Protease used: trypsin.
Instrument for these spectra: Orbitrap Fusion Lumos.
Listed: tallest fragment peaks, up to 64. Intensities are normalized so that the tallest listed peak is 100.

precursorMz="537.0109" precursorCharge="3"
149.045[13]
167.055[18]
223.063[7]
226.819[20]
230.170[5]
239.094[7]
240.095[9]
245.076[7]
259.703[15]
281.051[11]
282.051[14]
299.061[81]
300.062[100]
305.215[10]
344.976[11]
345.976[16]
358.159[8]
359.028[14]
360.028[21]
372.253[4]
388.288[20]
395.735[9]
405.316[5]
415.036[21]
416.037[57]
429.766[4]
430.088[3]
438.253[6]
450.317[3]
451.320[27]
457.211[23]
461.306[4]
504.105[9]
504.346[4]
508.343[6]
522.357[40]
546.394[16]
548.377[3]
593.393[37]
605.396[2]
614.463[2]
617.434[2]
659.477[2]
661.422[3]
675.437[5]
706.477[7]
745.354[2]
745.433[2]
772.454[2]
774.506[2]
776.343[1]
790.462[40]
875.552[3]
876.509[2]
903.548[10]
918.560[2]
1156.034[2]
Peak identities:
451.32  y1
522.36  y2
593.39  y3
706.48  y4
546.39  b2
675.44  b3
790.46  b4
395.74  b4²⁺
903.55  b5
504.35  y2-H2O
772.45  b4-H2O
405.32  a1
875.55  a5
358.16  int(LED)
305.22  tag ion
Hits: {"K(+304.21)LEDLLAAK(+304.21)": "probable"}
Modifications: a TMTpro tag on K1 and a TMTpro tag on K9; Calculated monoisotopic mass: 1608.0107 Da; Precursor error: +0.1 ppm; Observed mass: 1608.011 Da; Order not shown by the fragments: K1-L2